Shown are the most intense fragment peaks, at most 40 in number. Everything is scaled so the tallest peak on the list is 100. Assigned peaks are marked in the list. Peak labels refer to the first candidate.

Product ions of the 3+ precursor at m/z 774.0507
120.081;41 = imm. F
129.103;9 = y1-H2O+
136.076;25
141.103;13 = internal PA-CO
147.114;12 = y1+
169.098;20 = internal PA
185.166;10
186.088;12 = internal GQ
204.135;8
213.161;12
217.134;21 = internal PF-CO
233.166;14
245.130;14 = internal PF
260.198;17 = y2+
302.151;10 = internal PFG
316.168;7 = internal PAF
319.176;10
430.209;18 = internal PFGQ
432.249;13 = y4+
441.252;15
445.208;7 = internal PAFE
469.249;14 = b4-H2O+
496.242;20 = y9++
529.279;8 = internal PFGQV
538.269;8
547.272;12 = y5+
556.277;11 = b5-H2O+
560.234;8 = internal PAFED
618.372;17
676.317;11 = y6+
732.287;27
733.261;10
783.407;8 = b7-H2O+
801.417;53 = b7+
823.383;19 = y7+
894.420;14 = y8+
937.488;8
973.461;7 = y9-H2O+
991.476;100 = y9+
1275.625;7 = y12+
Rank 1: EPFISLNPFGQVPAFEDGDLK
Match probability: 90%
Modified residues: none; Precursor error: -5.2 ppm; Share of listed intensity explained: 76%; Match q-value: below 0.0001; Order not fixed by the main ion series: E1-N7, P8-F9, G10-V12, G18-D19

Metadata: The enzyme used for digestion was trypsin. How were the ions fragmented? By HCD.